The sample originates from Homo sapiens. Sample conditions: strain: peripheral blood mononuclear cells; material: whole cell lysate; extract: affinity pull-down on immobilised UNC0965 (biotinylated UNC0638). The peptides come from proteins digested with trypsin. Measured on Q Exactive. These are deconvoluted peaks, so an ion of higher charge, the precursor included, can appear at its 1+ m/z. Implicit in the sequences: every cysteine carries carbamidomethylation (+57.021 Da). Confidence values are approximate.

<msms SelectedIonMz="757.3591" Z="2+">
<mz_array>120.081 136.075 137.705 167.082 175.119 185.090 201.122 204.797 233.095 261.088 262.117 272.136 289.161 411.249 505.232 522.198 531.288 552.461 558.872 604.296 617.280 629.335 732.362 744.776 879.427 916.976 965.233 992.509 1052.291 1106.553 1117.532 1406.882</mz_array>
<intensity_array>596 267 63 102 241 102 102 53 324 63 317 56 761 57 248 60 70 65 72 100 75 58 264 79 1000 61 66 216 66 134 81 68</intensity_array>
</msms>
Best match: EMFNLFQVTDNR - 0.99
Modified residues: none; Formula: C66H100N18O21S; Theoretical neutral mass: 1512.7031 Da; Precursor mass error: +0.4 ppm; Intensity explained: 76%; Cleavages seen: 9 of 11; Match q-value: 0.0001; Source protein: Death-inducer obliterator 1 (DIDO1, Q9BTC0); Taxon: Homo sapiens; Residues the ladder does not order: E1-M2, T9-D10
Interpreted peaks: 120.081 immonium F, 175.119 y1, 201.122 int. VT, 233.095 a2, 261.088 b2, 262.117 int. FN, 272.136 y2-NH3, 289.161 y2, 505.232 y4, 522.198 b4, 604.296 y5, 732.362 y6, 879.427 y7, 992.509 y8, 1106.553 y9